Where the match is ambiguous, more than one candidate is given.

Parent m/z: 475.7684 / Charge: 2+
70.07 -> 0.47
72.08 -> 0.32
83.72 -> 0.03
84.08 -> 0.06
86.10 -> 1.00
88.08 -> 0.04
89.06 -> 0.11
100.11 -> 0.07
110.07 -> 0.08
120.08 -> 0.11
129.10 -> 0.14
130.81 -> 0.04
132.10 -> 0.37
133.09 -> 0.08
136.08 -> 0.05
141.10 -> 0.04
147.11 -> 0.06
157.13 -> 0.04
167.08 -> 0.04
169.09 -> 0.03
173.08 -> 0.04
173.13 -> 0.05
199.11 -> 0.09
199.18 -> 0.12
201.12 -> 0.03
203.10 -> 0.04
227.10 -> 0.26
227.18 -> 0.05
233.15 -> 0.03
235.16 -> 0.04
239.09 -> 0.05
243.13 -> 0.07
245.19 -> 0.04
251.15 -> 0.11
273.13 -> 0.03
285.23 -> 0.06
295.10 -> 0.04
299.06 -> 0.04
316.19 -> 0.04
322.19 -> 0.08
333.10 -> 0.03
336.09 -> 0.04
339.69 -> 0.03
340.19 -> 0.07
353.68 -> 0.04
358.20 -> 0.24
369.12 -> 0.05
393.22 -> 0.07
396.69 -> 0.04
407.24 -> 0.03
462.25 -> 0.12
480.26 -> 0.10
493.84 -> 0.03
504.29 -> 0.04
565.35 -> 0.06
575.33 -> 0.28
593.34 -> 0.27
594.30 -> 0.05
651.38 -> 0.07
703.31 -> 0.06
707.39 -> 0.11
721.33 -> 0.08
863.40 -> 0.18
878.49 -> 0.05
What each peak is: 86.10 = immonium L/I, 70.07 = immonium P, 132.10 = y1, 575.33 = b6-H2O, 593.34 = b6, 227.10 = internal-PE, 358.20 = y3, 462.25 = b5-H2O, 251.15 = b2, 480.26 = b5, 199.11 = internal-PE-CO, 322.19 = b3, 110.07 = immonium H, 393.22 = b4, 243.13 = y2-H2O, 340.19 = y3-H2O, 565.35 = a6, 173.13 = internal-SI-CO, 201.12 = internal-SI
Candidate peptides:
1. LHAASIPEL (0.99)
Modifications: none
Molecular formula: C43H71N11O13
Precursor error: -1.1 ppm
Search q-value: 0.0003
From protein: Protein FAM13A (FAM13A, O94988)
Measured neutral mass: 949.522 Da
Order not shown by the fragments: L1-H2, P7-E8

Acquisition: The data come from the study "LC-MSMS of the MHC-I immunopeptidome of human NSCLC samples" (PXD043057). The analysed material came from Homo sapiens. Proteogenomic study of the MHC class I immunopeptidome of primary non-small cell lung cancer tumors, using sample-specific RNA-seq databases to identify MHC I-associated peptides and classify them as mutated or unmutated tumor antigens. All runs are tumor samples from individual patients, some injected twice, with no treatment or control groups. Conditions of this sample: material: lung tumor tissue; clinical group: non-small cell lung carcinoma; extract: MHC class I immunoprecipitation (W6/32), eluted peptides. The peptides were measured without protease digestion. MS/MS acquired on orbitrap.